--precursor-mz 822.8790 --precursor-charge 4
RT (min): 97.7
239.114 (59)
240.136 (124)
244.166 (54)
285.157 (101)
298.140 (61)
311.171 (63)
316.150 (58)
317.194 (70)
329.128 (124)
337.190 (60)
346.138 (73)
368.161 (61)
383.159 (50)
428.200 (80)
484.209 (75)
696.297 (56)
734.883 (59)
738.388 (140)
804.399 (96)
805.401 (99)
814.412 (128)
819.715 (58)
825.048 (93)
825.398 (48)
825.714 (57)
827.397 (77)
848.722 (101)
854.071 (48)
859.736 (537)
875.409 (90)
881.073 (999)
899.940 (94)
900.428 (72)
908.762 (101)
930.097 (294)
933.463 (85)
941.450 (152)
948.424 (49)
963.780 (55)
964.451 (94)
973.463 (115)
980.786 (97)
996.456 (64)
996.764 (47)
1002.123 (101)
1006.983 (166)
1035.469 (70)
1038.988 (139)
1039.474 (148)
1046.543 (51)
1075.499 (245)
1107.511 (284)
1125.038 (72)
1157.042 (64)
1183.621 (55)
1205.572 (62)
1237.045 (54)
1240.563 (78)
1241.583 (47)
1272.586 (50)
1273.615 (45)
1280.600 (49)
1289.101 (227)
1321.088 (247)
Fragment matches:
317.194,y3
933.463,y9
1046.543,y10
1183.621,y11
734.883,y13 2+
899.940,y16 2+
973.463,y17 2+
1038.988,y18 2+
1107.511,y19 2+
1157.042,y20 2+
1237.045,y21 2+
825.048,y21 3+
1272.586,y22 2+
848.722,y22 3+
1321.088,y23 2+
881.073,y23 3+
930.097,y24 3+
963.780,y25 3+
1002.123,y26 3+
285.157,b3
1075.499,b10
948.424,b25 3+
964.451,y17-H2O 2+
1006.983,y18-CH4SO 2+
1125.038,y20-CH4SO 2+
1289.101,y23-CH4SO 2+
383.159,b4-NH3
484.209,b5-NH3
298.140,int. VDT-H2O
316.150,int. VDT
329.128,int. PAC(+57.02)
428.200,int. PAC(+57.02)V
696.297,int. PAC(+57.02)VHM
Assignment: ANVDTFPAC(+57.02)VHMM(+15.99)SNEREHLSSEALEAAR
Estimated confidence: 0.90
Also possible: ANVDTFPAC(+57.02)VHM(+15.99)MSNEREHLSSEALEAAR (0.10)
PTMs: carbamidomethylation on C9 and oxidation on M13
Theoretical neutral mass: 3287.4758 Da
Matched intensity: 61%
Bond coverage: 17 of 28
Protein match: Large ribosomal subunit protein uL16 (rpl-10L, Q09533)
Species: Caenorhabditis elegans
Measured neutral mass: 3287.487 Da

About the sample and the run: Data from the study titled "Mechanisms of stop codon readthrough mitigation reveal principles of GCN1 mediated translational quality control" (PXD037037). Organisms in this study: Caenorhabditis elegans and Homo sapiens. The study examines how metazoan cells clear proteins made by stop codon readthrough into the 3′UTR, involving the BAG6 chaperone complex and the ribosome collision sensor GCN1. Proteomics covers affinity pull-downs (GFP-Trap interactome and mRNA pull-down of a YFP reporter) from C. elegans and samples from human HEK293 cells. Peptides were generated by digestion with trypsin. Instrument and fragmentation method: Q Exactive HF, HCD.